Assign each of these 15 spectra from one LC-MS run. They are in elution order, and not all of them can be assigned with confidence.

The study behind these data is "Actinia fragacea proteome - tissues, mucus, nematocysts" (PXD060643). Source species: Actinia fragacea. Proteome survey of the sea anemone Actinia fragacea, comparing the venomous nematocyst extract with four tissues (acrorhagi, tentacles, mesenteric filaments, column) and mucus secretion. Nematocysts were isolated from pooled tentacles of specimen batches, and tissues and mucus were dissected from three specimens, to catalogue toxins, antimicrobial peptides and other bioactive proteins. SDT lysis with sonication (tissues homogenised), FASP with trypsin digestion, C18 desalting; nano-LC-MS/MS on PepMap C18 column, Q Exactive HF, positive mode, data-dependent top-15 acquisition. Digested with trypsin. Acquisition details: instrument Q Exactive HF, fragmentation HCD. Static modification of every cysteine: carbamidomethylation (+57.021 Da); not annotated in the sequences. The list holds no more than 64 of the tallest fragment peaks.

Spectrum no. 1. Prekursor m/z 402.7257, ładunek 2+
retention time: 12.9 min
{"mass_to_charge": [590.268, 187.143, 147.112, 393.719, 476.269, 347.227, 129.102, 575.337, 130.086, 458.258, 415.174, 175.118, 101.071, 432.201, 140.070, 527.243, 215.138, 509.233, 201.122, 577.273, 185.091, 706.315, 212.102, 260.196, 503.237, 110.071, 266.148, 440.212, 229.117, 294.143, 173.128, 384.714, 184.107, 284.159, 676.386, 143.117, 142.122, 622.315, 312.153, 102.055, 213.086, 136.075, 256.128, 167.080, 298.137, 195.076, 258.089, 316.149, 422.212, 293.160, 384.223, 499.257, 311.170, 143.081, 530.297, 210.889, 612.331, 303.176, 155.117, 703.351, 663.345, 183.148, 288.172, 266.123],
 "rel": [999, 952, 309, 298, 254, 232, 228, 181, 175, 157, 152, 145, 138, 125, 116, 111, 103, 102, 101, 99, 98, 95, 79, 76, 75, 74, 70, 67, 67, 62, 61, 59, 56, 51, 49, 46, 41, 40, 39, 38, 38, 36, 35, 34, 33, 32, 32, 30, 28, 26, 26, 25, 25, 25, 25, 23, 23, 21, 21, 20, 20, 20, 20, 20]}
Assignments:
y_1 +K	147.112
y_2 +L	260.196
y_3 +S	347.227
y_4 +E	476.269
y_5 +V	575.337
y_5++	288.172
y_6 +T	676.386
y_1-H2O	129.102
y_1-NH3	130.086
y_4-H2O	458.258
b_2-H2O	212.102
b_2-NH3	213.086
b_3-H2O	311.170
b_3-NH3	312.153
b_4-H2O	440.212
b_5-H2O	527.243
a_1	101.071
precursor-H2O++	393.719
int(VES-H2O)	298.137
int(VES)	316.149
Imm-E	102.055
Leading candidate: QTVESLK (98%)
Calculated monoisotopic mass: 803.4389 Da
Share of listed intensity explained: 38%
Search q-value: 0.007
Order not fixed by the main ion series: none

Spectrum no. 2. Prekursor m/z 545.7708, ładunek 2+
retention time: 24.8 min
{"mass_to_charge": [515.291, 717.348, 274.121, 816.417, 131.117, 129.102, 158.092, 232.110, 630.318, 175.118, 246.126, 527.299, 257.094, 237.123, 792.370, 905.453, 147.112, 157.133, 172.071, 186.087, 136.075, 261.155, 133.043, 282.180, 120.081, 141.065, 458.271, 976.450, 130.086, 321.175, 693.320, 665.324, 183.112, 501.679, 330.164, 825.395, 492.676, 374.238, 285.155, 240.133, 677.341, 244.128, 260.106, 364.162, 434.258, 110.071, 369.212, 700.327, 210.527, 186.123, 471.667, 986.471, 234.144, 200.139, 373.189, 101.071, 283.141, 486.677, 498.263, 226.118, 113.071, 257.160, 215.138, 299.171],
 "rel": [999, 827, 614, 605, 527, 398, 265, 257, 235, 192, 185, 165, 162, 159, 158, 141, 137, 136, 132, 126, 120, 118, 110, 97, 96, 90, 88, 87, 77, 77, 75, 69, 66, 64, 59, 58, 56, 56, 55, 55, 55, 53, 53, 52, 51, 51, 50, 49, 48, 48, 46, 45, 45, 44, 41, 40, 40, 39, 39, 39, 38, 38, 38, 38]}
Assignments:
y_1 +K	147.112
y_2 +S	234.144
y_3 +S	321.175
y_4 +L	434.258
y_6 +NE	677.341
y_7 +D	792.370
y_8 +L	905.453
b_2 +NA	186.087
b_3 +L	299.171
y_1-H2O	129.102
y_1-NH3	130.086
a_2	158.092
Leading candidate: NALDNELSSK (90%)
Calculated monoisotopic mass: 1089.5302 Da
Share of listed intensity explained: 17%
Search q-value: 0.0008
Order not fixed by the main ion series: N1-A2, N5-E6

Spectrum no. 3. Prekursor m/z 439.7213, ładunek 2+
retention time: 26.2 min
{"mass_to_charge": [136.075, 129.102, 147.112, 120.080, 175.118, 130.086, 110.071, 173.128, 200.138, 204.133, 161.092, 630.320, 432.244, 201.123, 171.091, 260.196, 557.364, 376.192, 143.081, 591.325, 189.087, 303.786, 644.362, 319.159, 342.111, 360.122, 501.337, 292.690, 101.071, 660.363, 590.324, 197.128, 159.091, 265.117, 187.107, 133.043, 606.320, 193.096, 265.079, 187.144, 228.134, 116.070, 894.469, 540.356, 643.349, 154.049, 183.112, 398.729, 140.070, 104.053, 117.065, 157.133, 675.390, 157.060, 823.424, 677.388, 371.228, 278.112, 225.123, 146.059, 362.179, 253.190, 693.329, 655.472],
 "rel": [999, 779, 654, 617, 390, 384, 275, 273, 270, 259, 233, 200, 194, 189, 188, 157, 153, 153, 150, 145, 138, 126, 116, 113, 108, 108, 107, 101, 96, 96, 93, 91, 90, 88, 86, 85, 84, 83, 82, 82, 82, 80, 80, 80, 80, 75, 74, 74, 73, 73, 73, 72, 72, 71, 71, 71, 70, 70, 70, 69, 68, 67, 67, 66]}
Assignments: none made
Leading candidate: none found

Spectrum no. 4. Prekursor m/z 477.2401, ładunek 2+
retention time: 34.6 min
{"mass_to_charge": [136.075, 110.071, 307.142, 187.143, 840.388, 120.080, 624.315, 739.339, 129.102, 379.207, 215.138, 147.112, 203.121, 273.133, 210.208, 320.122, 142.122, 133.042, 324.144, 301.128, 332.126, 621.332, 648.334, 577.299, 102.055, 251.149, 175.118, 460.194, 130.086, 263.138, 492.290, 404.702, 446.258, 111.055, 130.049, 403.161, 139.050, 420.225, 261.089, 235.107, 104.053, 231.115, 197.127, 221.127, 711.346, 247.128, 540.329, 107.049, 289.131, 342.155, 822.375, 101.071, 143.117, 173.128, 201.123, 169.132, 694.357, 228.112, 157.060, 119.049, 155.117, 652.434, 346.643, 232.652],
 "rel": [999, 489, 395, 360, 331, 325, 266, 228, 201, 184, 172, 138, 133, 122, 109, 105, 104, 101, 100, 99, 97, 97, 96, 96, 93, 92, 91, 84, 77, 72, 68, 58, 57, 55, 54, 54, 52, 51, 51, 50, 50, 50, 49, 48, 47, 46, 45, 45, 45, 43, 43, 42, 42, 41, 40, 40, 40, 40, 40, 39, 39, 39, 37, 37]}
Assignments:
y_1 +K	147.112
y_2 +C	307.142
y_3 +L	420.225
y_5 +FG	624.315
y_6 +D	739.339
y_7 +T	840.388
b_2 +LT	215.138
y_1-H2O	129.102
y_1-NH3	130.086
y_2-H2O	289.131
y_7-H2O	822.375
b_2-H2O	197.127
a_2	187.143
int(DFG)	320.122
Imm-F	120.080
Imm-C(cam)	133.042
Leading candidate: LTDFGLCK (45%) or ITDFGLCK (45%)
I/L variants: identical fragment masses.

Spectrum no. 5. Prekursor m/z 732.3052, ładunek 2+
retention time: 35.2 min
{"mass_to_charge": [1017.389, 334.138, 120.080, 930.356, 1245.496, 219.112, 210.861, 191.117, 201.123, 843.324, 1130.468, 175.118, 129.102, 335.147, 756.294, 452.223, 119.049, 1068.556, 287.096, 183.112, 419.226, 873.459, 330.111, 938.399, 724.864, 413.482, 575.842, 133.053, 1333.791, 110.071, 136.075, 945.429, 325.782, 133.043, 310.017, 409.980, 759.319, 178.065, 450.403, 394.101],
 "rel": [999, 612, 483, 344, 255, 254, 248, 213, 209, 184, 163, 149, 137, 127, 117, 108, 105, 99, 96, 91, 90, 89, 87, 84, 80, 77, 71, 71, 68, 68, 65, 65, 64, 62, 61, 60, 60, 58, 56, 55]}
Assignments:
y_1 +R	175.118
y_2 +C	335.147
y_5 +YEE	756.294
y_6 +S	843.324
y_7 +S	930.356
y_8 +S	1017.389
y_9 +I	1130.468
y_10 +D	1245.496
b_2 +FA	219.112
b_3 +D	334.138
a_2	191.117
int(IS-H2O)	183.112
int(IS)	201.123
Imm-F	120.080
Imm-C(cam)	133.043
Imm-Y	136.075
Leading candidate: FADISSSYEECR (99%)
Calculated monoisotopic mass: 1462.6035 Da
Share of listed intensity explained: 68%
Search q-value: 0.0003
Order not fixed by the main ion series: F1-A2, Y8-E10

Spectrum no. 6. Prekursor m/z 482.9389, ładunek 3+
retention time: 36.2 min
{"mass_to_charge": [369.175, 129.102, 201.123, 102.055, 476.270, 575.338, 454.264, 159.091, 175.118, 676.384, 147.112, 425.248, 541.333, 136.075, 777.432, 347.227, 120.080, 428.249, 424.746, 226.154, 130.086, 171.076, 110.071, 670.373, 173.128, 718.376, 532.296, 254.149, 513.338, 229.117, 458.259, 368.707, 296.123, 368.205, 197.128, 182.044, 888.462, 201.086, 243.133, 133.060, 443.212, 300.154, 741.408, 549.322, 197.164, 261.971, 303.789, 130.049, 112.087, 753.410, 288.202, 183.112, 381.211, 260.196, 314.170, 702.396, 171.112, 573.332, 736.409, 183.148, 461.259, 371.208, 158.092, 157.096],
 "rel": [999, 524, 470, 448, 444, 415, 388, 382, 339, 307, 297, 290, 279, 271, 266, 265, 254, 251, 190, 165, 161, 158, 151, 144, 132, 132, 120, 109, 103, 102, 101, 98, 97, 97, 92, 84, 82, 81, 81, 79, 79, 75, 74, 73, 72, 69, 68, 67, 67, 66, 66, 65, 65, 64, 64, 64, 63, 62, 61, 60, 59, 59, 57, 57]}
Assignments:
y_1 +K	147.112
b_2 +TV	201.123
b_4 +VQ	428.249
b_5 +L	541.333
b_6 +E	670.373
b_7 +A	741.408
y_1-H2O	129.102
y_1-NH3	130.086
b_2-H2O	183.112
a_2	173.128
a_5	513.338
int(LEA)	314.170
Imm-E	102.055
Leading candidate: TVVQLEASEKKSK (70%)

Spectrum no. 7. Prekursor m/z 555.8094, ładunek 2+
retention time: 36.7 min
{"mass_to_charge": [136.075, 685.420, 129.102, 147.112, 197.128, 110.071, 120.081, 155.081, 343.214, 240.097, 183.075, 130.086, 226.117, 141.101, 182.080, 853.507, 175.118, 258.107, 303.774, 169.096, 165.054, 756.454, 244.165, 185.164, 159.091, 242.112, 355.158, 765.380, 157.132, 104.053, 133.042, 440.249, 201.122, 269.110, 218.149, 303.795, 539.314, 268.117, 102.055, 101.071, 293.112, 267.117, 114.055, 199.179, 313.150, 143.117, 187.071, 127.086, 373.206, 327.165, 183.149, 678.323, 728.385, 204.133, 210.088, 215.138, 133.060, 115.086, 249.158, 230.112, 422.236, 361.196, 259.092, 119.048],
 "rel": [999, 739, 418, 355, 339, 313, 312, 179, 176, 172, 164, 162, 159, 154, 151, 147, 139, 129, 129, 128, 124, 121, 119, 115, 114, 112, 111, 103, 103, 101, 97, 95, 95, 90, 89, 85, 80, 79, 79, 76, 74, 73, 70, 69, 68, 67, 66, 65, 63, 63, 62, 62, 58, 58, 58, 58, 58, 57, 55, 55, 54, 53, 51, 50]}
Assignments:
y_1 +K	147.112
y_7	685.420
y_7++	343.214
y_8 +A	756.454
y_9 +P	853.507
b_1 +(ac)-A	114.055
b_3 +SG	258.107
b_4 +P	355.158
y_1-H2O	129.102
y_1-NH3	130.086
b_2-H2O	183.075
b_3-H2O	240.097
a_3	230.112
a_4	327.165
int(GPA)	226.117
int(SGP)	242.112
int(SGPA)	313.150
int(PGATI)	440.249
int(PGATIV)	539.314
Leading candidate: (ac)-ASGPAPGATIVK (90%)
Calculated monoisotopic mass: 1109.6081 Da
Share of listed intensity explained: 38%
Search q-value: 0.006
Order not fixed by the main ion series: S2-G3, P6-V11

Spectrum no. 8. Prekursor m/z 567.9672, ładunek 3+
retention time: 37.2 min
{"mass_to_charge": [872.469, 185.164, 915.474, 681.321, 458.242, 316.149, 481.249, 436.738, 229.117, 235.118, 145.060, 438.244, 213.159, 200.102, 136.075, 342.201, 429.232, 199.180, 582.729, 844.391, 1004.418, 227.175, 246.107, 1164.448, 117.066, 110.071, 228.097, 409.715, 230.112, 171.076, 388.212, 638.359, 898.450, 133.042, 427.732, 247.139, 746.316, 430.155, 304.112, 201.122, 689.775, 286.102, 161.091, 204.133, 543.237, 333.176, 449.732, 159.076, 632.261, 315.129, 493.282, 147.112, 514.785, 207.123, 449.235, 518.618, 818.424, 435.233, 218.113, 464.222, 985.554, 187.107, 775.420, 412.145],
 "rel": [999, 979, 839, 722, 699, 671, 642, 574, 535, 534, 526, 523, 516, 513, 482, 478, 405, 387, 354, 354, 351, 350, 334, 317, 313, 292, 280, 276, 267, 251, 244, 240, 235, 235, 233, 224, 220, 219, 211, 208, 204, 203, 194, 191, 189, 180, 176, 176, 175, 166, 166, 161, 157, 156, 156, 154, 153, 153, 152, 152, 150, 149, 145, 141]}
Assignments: none made
Leading candidate: no confident match

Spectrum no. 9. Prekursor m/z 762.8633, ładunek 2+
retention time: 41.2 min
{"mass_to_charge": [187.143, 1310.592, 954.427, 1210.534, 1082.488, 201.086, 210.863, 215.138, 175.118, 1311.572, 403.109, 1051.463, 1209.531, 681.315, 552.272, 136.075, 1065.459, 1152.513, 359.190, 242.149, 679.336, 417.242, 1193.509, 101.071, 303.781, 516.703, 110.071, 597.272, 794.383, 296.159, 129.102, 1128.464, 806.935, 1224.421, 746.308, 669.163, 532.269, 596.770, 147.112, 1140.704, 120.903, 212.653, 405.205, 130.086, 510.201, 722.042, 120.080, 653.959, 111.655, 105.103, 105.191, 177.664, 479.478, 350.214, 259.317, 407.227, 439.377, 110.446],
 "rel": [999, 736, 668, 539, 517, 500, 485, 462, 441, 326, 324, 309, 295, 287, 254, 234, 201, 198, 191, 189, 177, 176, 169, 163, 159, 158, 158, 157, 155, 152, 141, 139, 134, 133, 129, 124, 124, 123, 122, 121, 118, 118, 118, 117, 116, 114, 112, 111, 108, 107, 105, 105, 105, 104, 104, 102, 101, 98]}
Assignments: none made
Leading candidate: no confident match

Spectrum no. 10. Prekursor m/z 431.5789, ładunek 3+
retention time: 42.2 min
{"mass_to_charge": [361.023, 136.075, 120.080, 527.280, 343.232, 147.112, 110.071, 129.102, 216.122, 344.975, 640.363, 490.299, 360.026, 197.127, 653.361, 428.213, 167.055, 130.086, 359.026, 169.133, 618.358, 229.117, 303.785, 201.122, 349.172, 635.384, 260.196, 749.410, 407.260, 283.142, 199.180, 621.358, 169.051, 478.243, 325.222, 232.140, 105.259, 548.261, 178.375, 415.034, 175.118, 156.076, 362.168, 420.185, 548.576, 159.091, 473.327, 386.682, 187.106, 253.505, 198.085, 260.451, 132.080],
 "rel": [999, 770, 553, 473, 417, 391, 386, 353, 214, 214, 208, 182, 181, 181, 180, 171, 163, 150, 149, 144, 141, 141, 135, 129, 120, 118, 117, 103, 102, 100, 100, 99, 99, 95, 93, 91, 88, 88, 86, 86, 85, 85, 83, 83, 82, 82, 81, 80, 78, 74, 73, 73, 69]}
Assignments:
y_1 +K	147.112
y_3 +PV	343.232
y_4 +F	490.299
y_5 +Y	653.361
b_4	428.213
b_5 +V	527.280
b_6 +L	640.363
y_1-H2O	129.102
y_1-NH3	130.086
y_3-H2O	325.222
Imm-F	120.080
Imm-Y	136.075
Leading candidate: KPSDVLYFPVK (95%)
Calculated monoisotopic mass: 1291.7176 Da
Share of listed intensity explained: 41%
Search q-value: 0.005
Order not fixed by the main ion series: K1-D4, P9-V10

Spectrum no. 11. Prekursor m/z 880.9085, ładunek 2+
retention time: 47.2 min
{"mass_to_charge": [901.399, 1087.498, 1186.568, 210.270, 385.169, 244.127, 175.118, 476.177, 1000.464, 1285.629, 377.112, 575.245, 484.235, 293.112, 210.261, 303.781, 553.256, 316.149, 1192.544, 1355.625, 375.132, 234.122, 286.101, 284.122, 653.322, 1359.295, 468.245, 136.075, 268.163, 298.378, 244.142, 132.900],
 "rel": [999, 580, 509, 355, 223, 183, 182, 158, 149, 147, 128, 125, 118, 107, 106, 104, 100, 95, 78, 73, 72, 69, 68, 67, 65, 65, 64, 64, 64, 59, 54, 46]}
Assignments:
y_1 +R	175.118
y_7	901.399
y_8 +V	1000.464
y_9 +S	1087.498
y_10 +V	1186.568
y_11 +V	1285.629
b_3 +VTD	316.149
b_4 +C	476.177
b_5 +V	575.245
int(DCV)	375.132
int(TDC)	377.112
Imm-Y	136.075
Leading candidate: VTDCVVSVPSYYTDR (99%)
Calculated monoisotopic mass: 1759.8087 Da
Share of listed intensity explained: 61%
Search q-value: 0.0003
Order not fixed by the main ion series: V1-D3, P9-D14

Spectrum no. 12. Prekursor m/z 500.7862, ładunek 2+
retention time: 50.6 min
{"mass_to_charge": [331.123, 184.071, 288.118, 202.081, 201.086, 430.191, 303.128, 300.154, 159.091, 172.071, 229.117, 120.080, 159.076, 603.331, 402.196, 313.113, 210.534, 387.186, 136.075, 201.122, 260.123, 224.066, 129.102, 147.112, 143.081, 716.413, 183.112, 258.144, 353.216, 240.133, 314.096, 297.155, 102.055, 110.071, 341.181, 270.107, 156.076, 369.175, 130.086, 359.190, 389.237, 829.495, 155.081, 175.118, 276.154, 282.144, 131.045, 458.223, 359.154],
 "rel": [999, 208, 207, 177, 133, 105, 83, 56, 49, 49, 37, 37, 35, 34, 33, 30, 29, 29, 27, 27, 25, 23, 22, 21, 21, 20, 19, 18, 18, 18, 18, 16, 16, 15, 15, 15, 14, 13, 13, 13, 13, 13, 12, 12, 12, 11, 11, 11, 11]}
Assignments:
y_1 +K	147.112
y_2 +E	276.154
y_3 +L	389.237
y_5 +DV	603.331
y_6 +I	716.413
y_7 +L	829.495
b_2 +GN	172.071
y_1-H2O	129.102
y_1-NH3	130.086
y_2-H2O	258.144
Imm-E	102.055
Leading candidate: GNLIDVLEK (90%)
Calculated monoisotopic mass: 999.5601 Da
Share of listed intensity explained: 8%
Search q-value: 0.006
Order not fixed by the main ion series: G1-N2, D5-V6

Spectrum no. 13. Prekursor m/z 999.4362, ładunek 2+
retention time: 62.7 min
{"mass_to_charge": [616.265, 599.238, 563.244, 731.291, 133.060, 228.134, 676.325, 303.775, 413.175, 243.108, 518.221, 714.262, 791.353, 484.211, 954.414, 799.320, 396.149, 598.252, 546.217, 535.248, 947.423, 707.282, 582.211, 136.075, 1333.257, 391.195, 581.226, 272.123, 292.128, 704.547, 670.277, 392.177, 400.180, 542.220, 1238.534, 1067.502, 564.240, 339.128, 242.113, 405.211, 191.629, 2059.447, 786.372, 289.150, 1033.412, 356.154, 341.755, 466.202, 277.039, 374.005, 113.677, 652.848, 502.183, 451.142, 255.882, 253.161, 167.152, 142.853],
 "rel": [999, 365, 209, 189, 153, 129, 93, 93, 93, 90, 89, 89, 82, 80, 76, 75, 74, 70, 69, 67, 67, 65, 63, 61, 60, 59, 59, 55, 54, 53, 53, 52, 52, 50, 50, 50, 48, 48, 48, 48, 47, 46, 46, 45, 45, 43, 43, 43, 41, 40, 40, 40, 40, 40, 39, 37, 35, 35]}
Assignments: none made
Leading candidate: no confident match

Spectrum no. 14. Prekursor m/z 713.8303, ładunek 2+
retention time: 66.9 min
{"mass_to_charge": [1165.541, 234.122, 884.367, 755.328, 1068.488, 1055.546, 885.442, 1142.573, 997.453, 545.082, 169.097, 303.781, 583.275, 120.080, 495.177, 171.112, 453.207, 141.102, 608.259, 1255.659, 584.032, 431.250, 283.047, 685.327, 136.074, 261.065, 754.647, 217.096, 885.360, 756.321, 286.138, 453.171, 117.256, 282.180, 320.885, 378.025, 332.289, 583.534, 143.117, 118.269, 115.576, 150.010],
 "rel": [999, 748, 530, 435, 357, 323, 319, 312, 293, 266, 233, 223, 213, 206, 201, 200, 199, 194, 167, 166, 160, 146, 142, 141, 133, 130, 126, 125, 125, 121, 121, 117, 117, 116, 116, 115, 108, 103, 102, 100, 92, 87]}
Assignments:
y_3 +CCR	495.177
y_4 +I	608.259
y_5 +F	755.328
y_6 +E	884.367
y_7 +L	997.453
y_8 +A	1068.488
y_9 +P	1165.541
y_9++	583.275
a_2	234.122
int(PA-CO)	141.102
int(PA)	169.097
int(PAL)	282.180
Imm-F	120.080
Leading candidate: NFPALEFICCR (99%)
Calculated monoisotopic mass: 1425.6533 Da
Share of listed intensity explained: 51%
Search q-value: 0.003
Order not fixed by the main ion series: N1-F2, C9-R11
Probable co-eluting peptide: VALSGLTVAEYFR, 2+, precursor 713.39. Ions: b_2 171.112, y_5 685.327, y_7 885.442, y_9 1055.546, y_10 1142.573, y_11 1255.659

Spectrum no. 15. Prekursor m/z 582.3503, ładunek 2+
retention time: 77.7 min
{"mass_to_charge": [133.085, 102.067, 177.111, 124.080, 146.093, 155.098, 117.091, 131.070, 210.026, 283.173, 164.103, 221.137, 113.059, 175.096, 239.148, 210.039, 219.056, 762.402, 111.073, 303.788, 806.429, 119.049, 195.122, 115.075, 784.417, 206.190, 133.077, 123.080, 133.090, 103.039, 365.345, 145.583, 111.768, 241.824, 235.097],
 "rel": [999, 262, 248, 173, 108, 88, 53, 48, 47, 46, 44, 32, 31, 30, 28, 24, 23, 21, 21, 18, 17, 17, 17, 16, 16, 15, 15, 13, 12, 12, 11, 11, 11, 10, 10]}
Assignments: none made
Leading candidate: none found